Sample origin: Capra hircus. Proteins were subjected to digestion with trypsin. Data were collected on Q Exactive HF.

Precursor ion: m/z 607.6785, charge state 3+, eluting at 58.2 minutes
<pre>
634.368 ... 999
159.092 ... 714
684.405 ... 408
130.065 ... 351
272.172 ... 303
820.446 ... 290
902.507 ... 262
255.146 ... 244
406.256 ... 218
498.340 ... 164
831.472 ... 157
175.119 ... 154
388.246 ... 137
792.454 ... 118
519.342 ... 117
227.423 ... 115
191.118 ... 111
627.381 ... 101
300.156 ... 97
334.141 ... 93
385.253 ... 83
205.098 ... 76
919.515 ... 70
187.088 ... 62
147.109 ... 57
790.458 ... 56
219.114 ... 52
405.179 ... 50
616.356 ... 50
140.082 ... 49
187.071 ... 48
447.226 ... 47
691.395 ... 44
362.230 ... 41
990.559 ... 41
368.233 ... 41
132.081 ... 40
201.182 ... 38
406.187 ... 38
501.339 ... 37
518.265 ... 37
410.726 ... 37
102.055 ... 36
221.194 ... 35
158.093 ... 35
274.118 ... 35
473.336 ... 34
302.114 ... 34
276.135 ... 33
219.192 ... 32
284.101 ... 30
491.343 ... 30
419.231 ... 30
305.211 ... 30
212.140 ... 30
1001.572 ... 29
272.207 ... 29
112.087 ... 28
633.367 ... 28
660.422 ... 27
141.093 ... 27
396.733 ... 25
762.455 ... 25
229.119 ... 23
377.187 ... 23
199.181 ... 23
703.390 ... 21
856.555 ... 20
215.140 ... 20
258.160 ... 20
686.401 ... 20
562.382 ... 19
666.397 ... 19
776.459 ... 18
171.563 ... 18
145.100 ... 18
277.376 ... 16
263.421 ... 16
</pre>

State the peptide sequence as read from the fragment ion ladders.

The precursor's neutral mass is 1820.014 Da, given m/z 607.6785 and charge 3+.

y series, read from the C-terminus, starting from water plus a proton (19.018):
y1 175.119: +156.101 = R
y2 272.172: +97.053 = P
y3 385.253: +113.081 = L/I
y4 498.340: +113.087 = L/I
y5 627.381: +129.041 = E
y6 684.405: +57.024 = G
y7 831.472: +147.067 = F
y8 902.507: +71.035 = A
y9 1001.572: +99.065 = V
Delta (MH+ - last y): 819.45 = residues left unassigned

Stepping through the b ions from the N-terminus, beginning from a proton (1.007):
b1 406.256: +405.249 = T with the terminal +304.21
b2 519.342: +113.086 = L/I
b3 634.368: +115.026 = D
b4 820.446: +186.078 = W
b5 919.515: +99.069 = V
b6 990.559: +71.044 = A

Calculated mass 1820.014 Da; matched peptide [+304.2054]-TIDWVAFGEIIPR. Note that the steps do not separate L from I.

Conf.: 99%
Peak labels: 634.368 = b_3, 159.092 = imm W, 684.405 = y_6, 272.172 = y_2, 820.446 = b_4, 902.507 = y_8, 255.146 = y_2-NH3, 406.256 = b_1, 498.340 = y_4, 831.472 = y_7, 175.119 = y_1, 792.454 = a_4, 519.342 = b_2, 191.118 = internal AF-CO, 627.381 = y_5, 300.156 = internal GEI, 334.141 = internal FGE, 385.253 = y_3, 205.098 = internal FG, 919.515 = b_5, 219.114 = internal AF, 405.179 = internal AFGE, 616.356 = b_3-H2O, 187.071 = internal GE, 447.226 = internal FGEI, 990.559 = b_6, 368.233 = y_3-NH3, 501.339 = b_2-H2O, 102.055 = imm E, 158.093 = y_1-NH3, 274.118 = internal DW-CO, 302.114 = internal DW, 276.135 = internal AFG, 491.343 = a_2, 305.211 = cleaved tag, 1001.572 = y_9, 112.087 = imm R-NH3, 229.119 = internal ID, 666.397 = y_6-H2O